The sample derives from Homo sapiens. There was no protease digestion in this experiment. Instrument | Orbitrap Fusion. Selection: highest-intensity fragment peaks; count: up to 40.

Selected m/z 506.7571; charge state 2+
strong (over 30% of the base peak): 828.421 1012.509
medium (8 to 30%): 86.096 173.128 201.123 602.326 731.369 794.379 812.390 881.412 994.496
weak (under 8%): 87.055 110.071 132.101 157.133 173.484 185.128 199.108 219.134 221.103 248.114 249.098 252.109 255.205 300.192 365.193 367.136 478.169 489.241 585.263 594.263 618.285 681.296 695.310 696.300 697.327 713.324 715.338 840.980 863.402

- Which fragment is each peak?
  y1 132.10
y2 219.13
y5 585.26
y6 713.32
y7 812.39
b2 201.12
b3 300.19
b7 794.38
b8 881.41
y6-H2O 695.31
y6-NH3 696.30
b8-H2O 863.40
a2 173.13
precursor 1012.51
VQH internal 365.19
HND internal 367.14
immonium L/I 86.10
immonium N 87.06
immonium H 110.07

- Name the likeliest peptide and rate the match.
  {"SLVQHNDSL": 0.99}

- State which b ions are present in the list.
  b2, b3, b7 and b8.